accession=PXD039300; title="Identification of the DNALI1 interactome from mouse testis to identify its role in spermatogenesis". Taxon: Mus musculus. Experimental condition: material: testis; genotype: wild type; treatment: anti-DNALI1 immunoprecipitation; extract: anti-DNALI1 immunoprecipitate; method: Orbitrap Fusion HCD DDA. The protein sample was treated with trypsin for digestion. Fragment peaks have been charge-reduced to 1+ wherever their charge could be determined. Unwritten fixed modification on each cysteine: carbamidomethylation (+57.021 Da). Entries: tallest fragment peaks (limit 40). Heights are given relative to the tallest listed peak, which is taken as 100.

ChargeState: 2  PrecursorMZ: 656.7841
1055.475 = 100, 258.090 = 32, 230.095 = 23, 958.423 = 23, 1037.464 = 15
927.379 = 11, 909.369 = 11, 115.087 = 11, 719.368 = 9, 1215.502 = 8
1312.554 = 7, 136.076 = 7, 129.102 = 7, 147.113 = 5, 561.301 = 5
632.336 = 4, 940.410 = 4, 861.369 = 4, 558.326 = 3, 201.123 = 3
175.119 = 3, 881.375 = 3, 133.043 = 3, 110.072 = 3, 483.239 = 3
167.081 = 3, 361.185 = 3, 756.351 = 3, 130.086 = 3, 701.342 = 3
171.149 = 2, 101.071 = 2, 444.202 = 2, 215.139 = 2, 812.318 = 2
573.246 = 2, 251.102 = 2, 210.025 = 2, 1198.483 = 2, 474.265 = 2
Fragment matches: y1 +K = 147.11 | y3 +CH = 444.20 | y4 +E = 573.25 | y5 +K = 701.34 | y6 +C = 861.37 | y7 +P = 958.42 | y8 +P = 1055.48 | y9 +C = 1215.50 | b2 +PC = 258.09 | y1-H2O = 129.10 | y1-NH3 = 130.09 | y7-H2O = 940.41 | y8-H2O = 1037.46 | y9-NH3 = 1198.48 | a2 = 230.10 | parent = 1312.55 | int PPCK = 483.24 | int PCKECH = 812.32 | imm. H = 110.07 | imm. C(cam) = 133.04
Peptide: PCPPCKECHK
Est. probability: 0.99
Chemical formula: C53H85N17O16S3
Theoretical neutral mass: 1311.5522 Da
Error: +1.1 ppm
Explained intensity: 73%
Bond coverage: 8 of 9
Cleavage: one end was not made by the enzyme